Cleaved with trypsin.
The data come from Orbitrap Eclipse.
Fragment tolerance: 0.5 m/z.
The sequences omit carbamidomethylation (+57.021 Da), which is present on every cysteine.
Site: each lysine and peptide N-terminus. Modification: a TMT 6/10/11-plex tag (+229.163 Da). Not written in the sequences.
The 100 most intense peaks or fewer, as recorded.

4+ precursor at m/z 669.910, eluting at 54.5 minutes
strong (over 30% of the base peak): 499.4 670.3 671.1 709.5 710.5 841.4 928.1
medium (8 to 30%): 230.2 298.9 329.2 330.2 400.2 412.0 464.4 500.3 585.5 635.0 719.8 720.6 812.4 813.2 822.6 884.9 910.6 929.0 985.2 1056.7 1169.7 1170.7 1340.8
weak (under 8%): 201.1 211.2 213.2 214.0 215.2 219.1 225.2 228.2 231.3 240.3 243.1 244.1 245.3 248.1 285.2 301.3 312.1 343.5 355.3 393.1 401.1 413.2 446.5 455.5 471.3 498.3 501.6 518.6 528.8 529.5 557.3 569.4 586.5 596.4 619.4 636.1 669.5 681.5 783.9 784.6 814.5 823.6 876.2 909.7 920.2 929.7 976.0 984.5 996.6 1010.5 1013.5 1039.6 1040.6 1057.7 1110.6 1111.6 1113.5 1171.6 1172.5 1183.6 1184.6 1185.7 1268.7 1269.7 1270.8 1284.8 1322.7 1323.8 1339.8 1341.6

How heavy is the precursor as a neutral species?
Computed: 2675.611 Da. Method: (m/z − 1.00728) × 4.

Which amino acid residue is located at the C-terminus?
Arginine, symbol R.

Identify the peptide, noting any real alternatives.
1. VAVPLLSSGGQVAVLELQKPGR (very high)

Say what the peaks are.
ion	m/z
y5	814.5
y6²⁺ +L	464.4
y7 +E	1056.7
y7²⁺	528.8
y8 +L	1169.7
y8²⁺	585.5
y9 +V	1268.7
y9²⁺	635.0
y10 +A	1339.8
y11²⁺ +V	719.8
y13²⁺ +GQ	812.4
y14²⁺ +G	841.4
y15²⁺ +S	884.9
y16²⁺ +S	928.1
b2 +VA	400.2
b3 +V	499.4
b4 +P	596.4
b4²⁺	298.9
b5 +L	709.5
b6 +L	822.6
b6²⁺	412.0
b7 +S	909.7
b8 +S	996.6
b10 +GG	1110.6
y6-NH3	910.6
a1	301.3
a3	471.3
a5	681.5
y3 or b1	329.2
b2 M+1	401.1
b3 M+1	500.3
b5 M+1	710.5
b6 M+1	823.6
y7 M+1	1057.7
b10 M+1	1111.6
y8 M+1	1170.7
y9 M+1	1269.7

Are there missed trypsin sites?
Count: 0.

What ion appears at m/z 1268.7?
The peak at m/z 1268.7 belongs to y9, i.e. the last 9 residues (VLELQKPGR), charge 1+.

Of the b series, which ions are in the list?
b2, b3, b4, b5, b6, b7, b8 and b10.

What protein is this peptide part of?
Coronin-7 (Coro7, Q9D2V7), residues 508 to 529.